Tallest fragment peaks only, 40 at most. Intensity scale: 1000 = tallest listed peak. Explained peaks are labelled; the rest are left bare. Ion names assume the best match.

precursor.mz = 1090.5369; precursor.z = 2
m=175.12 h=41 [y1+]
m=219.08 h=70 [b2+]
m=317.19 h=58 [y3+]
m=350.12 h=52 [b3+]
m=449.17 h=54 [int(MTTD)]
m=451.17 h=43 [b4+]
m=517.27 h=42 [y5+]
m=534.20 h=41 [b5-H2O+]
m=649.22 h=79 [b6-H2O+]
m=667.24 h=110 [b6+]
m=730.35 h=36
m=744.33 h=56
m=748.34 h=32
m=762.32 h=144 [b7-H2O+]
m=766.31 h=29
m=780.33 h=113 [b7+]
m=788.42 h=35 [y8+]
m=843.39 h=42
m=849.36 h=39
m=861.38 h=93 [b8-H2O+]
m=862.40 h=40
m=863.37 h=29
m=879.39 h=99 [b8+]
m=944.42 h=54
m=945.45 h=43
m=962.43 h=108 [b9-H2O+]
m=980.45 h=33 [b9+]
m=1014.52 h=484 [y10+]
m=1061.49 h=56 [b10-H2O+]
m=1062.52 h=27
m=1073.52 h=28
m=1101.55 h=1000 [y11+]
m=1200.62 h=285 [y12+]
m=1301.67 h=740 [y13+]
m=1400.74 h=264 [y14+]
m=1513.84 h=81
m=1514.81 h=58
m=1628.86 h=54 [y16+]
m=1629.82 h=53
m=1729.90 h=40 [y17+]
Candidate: SMMTTDLVTVSPEATVAEAAR
Probability: 0.99
Other possibilities: -
Elemental formula: C90H154N24O34S2 | Theoretical neutral mass: 2179.0501 Da | Share of listed intensity explained: 86% | Bonds covered: 14 of 20 | Neutral mass: 2179.059 Da | Order not fixed by the main ion series: S1-M2, P12-E13, A14-V16, A17-E18

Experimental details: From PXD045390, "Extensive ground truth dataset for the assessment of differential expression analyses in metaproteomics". A ground-truth metaproteomics dataset built to benchmark statistical methods for differential protein abundance. Six microbes were grown in biological quadruplicate under one or two conditions (temperature, light, medium, or closely related strains) and their peptides were mixed at defined ratios into three background matrices (mouse feces, sterile corn root, gnotobiotic mouse feces), giving 13 mixes of different complexity in quadruplicate; pure cultures were also measured. Proteolysis was carried out with trypsin. Instrument used: Orbitrap Exploris 480. Fragmentation used: HCD.